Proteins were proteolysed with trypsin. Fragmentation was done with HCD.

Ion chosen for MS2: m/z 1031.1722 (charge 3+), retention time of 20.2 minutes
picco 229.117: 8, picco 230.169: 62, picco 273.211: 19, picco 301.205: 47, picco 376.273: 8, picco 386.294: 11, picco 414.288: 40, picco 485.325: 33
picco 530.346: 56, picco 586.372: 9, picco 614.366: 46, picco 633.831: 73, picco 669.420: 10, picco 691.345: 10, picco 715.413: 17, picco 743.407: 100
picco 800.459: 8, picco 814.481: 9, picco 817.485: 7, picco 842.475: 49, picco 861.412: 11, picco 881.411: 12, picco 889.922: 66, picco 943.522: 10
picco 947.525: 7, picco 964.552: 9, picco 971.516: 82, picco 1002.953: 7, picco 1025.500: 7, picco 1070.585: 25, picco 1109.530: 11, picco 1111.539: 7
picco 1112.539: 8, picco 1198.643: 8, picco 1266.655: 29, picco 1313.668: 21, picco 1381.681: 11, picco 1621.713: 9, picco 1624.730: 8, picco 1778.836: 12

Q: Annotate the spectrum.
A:
int. EV	229.12
intact tag	230.17
a1	273.21
b1	301.21
y1	376.27
a2	386.29
b2	414.29
b3	485.33
y3	530.35
a4	586.37
b4	614.37
y9^2	633.83
y4-NH3	669.42
y10^2	691.35
a5	715.41
b5	743.41
y5-NH3	800.46
a6	814.48
y5	817.49
b6	842.48
y13^2	861.41
y14-NH3^2	881.41
y14^2	889.92
a7	943.52
y6-NH3	947.53
y6	964.55
b7	971.52
y16-NH3^2	1002.95
precursor-NH3^3	1025.50
b8	1070.59
b9	1198.64
y9	1266.66
b10	1313.67
y10	1381.68
y14	1778.84

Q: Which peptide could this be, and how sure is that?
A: (tmt)-ALAEEVEVQDGPNEDGNMFMRPGK(tmt)
How sure: 99%

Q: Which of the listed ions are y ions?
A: y1, y3, y5, y6, y9, y10, y13 and y14.